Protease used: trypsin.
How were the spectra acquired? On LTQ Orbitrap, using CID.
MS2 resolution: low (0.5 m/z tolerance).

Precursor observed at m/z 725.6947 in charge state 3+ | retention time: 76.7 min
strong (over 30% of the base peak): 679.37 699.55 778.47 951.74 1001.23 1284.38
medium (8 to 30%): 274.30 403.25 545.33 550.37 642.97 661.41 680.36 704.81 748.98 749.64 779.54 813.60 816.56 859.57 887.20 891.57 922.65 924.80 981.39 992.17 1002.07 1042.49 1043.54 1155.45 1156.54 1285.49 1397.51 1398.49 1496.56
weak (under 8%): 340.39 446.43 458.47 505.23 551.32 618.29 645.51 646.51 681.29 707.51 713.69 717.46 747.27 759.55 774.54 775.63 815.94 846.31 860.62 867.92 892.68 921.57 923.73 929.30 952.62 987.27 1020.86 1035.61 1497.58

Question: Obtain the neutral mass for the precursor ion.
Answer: Multiplying (m/z − 1.00728) by 3 gives a neutral mass of 2174.062 Da.

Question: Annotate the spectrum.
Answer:
274.30 y2 +VR
403.25 y3 +E
550.37 y4 +M[Oxidation]
679.37 y5 +E
340.39 y5^2+
778.47 y6 +V
891.57 y7 +L
446.43 y7^2+
867.92 y14^2+
924.80 y15^2+ +L
981.39 y16^2+ +L
929.30 b8
1042.49 b9 +L
1155.45 b10 +L
1284.38 b11 +E
642.97 b11^2+
1397.51 b12 +L
699.55 b12^2+
748.98 b13^2+ +V
813.60 b14^2+ +E
887.20 b15^2+ +M[Oxidation]
951.74 b16^2+ +E
1001.23 b17^2+ +V
661.41 y5-H2O
992.17 b17-H2O^2+
551.32 y4 M+1
680.36 y5 M+1
779.54 y6 M+1
892.68 y7 M+1
1043.54 b9 M+1
1156.54 b10 M+1
1285.49 b11 M+1
1398.49 b12 M+1

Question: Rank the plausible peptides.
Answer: VDLLDDEELLELVEM[Oxidation]EVR [almost certain, 99%]

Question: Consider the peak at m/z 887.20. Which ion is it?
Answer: Ion b15^2+ is the peak at m/z 887.20: the first 15 residues (VDLLDDEELLELVEM), charge 2+.

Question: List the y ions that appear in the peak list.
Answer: y2, y3, y4, y5, y6, y7, y14, y15 and y16.

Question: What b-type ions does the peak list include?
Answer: b8, b9, b10, b11, b12, b13, b14, b15, b16 and b17.

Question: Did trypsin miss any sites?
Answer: Count: 0.